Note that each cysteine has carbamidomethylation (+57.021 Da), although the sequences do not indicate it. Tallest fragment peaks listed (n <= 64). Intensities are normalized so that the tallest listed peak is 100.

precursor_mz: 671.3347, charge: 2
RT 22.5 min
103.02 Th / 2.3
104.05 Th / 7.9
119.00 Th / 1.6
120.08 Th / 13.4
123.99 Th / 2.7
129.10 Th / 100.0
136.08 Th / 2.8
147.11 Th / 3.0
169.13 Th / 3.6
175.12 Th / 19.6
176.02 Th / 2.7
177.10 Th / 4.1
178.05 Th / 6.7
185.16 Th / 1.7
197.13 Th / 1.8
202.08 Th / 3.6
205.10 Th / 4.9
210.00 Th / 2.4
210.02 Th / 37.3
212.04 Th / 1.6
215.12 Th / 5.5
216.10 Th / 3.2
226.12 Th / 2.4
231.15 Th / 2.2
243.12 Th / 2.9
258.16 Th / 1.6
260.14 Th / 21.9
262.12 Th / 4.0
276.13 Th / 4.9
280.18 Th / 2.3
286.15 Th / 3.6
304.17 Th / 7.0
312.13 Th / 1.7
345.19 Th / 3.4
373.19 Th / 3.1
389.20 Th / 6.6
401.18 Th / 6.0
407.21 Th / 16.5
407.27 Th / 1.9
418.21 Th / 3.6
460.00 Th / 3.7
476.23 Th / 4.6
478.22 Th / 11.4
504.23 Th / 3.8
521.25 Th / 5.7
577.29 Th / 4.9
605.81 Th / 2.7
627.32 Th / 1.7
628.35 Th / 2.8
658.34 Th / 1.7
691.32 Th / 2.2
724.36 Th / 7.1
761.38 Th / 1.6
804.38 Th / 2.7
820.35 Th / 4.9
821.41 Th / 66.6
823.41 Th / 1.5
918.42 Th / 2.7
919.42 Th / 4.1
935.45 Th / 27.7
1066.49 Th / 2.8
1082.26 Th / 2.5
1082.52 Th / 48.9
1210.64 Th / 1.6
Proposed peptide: MKFNPFVTSDR
Probability: 99%
Mods: none; Chemical formula: C60H92N16O17S; Backbone bonds with an ion: 8 of 10; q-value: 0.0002; Protein's organism: Mus musculus
Ion assignments:
  175.12 y1
  478.22 y4
  577.29 y5
  724.36 y6
  821.41 y7
  935.45 y8
  1082.52 y9
  605.81 y10++
  260.14 b2
  407.21 b3
  521.25 b4
  804.38 y7-NH3
  918.42 y8-NH3
  243.12 b2-NH3
  389.20 b3-H2O
  504.23 b4-NH3
  262.12 int. FN
  104.05 imm(M)
  120.08 imm(F)

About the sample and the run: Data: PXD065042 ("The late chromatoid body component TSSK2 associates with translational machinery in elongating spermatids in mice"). Species of origin: Mus musculus. Recorded for this sample: strain: C57BL/6; material: testis lysate; treatment: anti-TSSK2 immunoprecipitation; extract: co-immunoprecipitation on Protein G beads. For digestion, trypsin was used. These are HCD spectra acquired on Q Exactive HF.